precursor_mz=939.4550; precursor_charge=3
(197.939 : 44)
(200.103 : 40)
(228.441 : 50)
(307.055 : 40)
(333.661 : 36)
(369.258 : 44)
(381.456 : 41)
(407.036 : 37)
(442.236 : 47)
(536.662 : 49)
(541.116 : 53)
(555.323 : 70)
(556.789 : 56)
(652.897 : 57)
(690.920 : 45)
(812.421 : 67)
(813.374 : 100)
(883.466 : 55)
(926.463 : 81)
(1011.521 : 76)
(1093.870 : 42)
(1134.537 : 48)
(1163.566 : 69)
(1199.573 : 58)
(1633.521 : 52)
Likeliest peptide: RAVDLQEAQTYADDNSLLFMETSAK
Match probability: 90%
Elemental formula: C120H190N32O44S | Calculated mass: 2815.3334 Da | Mass error: +3.5 ppm | Share of listed intensity explained: 46% | Bonds covered: 9 of 24 | From protein: small monomeric GTPase (RAB5C, A0A671Y7S6) | Organism: Sparus aurata | Observed mass: 2815.343 Da
Peak assignments: 200.10 is internal-AQ | 333.66 is y6++ | 442.24 is b4+ | 555.32 is b5+ | 556.79 is b10++ | 812.42 is b7+ | 813.37 is y7+ | 883.47 is b8+ | 926.46 is y8+ | 1011.52 is b9+

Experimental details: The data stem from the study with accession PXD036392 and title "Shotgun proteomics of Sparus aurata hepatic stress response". organism=Sparus aurata. Digest: trypsin. The instrument in this experiment was Q Exactive.